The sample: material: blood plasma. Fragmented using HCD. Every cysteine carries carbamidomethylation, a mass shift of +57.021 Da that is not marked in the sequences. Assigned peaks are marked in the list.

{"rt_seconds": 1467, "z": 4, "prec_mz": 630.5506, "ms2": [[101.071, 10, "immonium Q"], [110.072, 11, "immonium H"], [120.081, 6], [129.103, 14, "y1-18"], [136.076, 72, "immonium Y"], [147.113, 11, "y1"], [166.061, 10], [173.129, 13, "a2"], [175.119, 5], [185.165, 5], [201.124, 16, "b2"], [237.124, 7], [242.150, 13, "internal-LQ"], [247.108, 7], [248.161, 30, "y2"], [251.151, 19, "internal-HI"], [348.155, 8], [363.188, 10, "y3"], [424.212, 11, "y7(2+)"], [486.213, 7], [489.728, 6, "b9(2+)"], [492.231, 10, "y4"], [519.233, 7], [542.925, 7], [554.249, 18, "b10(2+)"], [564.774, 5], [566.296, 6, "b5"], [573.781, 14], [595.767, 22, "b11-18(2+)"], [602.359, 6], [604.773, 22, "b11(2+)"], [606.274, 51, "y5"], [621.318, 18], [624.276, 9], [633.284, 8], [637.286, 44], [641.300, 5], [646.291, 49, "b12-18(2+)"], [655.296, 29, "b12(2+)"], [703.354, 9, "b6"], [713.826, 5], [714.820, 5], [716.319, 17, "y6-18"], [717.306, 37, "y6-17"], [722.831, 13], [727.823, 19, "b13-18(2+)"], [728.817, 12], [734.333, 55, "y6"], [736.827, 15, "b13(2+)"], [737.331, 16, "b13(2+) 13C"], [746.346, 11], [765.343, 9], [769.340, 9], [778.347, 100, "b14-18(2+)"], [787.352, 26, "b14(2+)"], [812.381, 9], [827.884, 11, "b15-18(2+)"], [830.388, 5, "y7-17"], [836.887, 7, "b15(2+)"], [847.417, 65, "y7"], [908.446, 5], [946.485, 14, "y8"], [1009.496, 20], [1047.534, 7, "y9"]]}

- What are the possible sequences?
  VTDHIHAGM[Oxidation]ETTYTVLQNEDTK
Assignment confidence: 0.99
Competing matches: none

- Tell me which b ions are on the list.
  b2, b5, b6, b9, b10, b11, b12, b13, b14 and b15.

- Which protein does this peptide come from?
  Ceruloplasmin (CP, P00450), residues 1042 to 1063.